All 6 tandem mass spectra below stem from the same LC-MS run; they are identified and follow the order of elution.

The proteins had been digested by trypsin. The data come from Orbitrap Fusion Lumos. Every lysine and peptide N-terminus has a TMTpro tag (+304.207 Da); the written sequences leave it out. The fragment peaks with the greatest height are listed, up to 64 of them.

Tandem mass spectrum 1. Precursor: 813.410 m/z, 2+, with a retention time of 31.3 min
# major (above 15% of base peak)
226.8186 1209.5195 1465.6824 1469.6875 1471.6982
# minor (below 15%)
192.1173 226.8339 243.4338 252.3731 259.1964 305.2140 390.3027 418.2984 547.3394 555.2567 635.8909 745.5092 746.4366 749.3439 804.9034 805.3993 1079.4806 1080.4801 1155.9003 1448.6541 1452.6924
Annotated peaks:
749.3439	y7
1079.4806	y10
418.2984	b1
547.3394	b2
746.4366	b4
390.3027	a1
804.9034	parent-NH3^2
305.2140	whole tag
Likeliest peptide: IEAQMHGGGHER [90%]
Explained intensity: 14%
Measured neutral mass: 1624.805 Da

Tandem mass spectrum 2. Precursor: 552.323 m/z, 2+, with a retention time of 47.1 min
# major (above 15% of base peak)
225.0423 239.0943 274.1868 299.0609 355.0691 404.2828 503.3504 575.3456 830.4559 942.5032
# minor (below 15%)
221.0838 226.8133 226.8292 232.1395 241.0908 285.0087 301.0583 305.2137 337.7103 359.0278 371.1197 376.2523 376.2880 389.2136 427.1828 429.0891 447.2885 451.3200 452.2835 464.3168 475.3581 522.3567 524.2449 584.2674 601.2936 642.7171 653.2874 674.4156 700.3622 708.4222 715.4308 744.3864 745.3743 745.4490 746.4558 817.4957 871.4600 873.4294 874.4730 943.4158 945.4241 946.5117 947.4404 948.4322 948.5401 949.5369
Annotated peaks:
274.1868	y2
389.2136	y3
601.2936	y5
700.3622	y6
404.2828	b1
503.3504	b2
715.4308	b4
830.4559	b5
584.2674	y5-NH3
376.2880	a1
475.3581	a2
427.1828	int. VPDD
305.2137	whole tag
Likeliest peptide: VVPDDVR [85%]
Explained intensity: 35%
Measured neutral mass: 1102.631 Da

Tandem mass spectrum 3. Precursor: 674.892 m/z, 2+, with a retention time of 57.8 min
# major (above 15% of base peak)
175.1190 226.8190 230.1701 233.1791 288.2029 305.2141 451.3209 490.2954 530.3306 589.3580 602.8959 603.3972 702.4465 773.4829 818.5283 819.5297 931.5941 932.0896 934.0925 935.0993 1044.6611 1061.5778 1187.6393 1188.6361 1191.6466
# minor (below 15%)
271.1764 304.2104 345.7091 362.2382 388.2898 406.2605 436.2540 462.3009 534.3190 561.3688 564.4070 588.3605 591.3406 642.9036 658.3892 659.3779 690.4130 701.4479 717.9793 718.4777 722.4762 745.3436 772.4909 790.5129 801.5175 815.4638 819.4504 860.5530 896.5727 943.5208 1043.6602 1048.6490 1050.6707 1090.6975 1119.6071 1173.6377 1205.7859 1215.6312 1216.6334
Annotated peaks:
175.1190	y1
288.2029	y2
530.3306	y4
659.3779	y5
815.4638	y7
943.5208	y8
406.2605	b1
534.3190	b2
591.3406	b3
690.4130	b4
819.4504	b5
1061.5778	b7
271.1764	y2-NH3
305.2141	whole tag
Likeliest peptide: TQGVELEIR [90%]
Explained intensity: 17%
Measured neutral mass: 1347.769 Da

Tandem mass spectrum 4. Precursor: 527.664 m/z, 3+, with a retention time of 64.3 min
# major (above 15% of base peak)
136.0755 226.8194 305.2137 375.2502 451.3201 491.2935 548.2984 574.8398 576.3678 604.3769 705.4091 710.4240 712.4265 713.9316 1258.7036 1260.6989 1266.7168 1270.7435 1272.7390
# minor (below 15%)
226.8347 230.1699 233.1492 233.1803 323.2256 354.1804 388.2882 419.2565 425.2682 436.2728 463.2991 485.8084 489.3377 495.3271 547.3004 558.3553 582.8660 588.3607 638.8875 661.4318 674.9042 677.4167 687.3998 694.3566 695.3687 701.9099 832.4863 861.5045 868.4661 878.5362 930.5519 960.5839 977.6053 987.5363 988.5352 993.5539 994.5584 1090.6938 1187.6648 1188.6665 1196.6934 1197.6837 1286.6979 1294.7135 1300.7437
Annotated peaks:
451.3201	y1
375.2502	y4^2
878.5362	y5
977.6053	y6
1090.6938	y7
491.2935	b1
604.3769	b2
832.4863	b4
661.4318	y3-NH3
861.5045	y5-NH3
960.5839	y6-NH3
463.2991	a1
305.2137	whole tag
Likeliest peptide: WIVEAARK [90%]
Explained intensity: 17%
Measured neutral mass: 1579.970 Da

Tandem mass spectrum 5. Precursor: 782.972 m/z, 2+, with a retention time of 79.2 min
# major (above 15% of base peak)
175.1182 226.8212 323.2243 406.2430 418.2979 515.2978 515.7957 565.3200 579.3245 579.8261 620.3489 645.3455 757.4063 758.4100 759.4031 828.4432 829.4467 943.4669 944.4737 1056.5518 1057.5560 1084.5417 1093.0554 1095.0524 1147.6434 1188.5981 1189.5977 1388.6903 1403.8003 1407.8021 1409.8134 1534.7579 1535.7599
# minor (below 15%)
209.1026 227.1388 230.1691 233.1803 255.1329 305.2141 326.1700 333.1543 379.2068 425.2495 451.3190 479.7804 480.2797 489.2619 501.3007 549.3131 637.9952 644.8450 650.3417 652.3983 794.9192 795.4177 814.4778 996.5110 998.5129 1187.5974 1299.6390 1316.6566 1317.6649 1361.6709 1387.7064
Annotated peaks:
175.1182	y1
814.4778	y8
1147.6434	y11
418.2979	b1
652.3983	b3
425.2495	y4-NH3
565.3200	y11-H2O^2
305.2141	whole tag
Likeliest peptide: LAYVASTLPAVR [90%]
Explained intensity: 8%
Measured neutral mass: 1563.929 Da

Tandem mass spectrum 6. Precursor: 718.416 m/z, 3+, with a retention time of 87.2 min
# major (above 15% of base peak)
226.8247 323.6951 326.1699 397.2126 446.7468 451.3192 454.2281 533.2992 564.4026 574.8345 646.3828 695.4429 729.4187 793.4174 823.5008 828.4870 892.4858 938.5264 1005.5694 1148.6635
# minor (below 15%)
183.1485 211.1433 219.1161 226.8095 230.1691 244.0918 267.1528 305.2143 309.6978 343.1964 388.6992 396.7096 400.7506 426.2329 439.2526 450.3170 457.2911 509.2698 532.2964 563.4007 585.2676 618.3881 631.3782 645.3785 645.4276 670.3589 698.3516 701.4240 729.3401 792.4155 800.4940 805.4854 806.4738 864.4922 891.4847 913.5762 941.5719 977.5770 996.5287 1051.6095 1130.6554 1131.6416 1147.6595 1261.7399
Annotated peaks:
451.3192	y1
564.4026	y2
695.4429	y3
823.5008	y4
938.5264	y5
1051.6095	y6
1148.6635	y7
574.8345	y7^2
1261.7399	y8
631.3782	y8^2
533.2992	b3
646.3828	b4
793.4174	b5
892.4858	b6
1005.5694	b7
805.4854	y4-H2O
806.4738	y4-NH3
1130.6554	y7-H2O
1131.6416	y7-NH3
729.4187	b5-CH4SO
828.4870	b6-CH4SO
941.5719	b7-CH4SO
618.3881	a4
864.4922	a6
977.5770	a7
183.1485	int. LP-CO
211.1433	int. LP
244.0918	int. DQ
326.1699	int. PLD
439.2526	int. LPLD
454.2281	int. PLDQ
585.2676	int. PLDQM
698.3516	int. PLDQML
305.2143	whole tag
Likeliest peptide: GGNLM[+15.9949]VLPLDQMLK [99%]
Explained intensity: 74%
Measured neutral mass: 2152.226 Da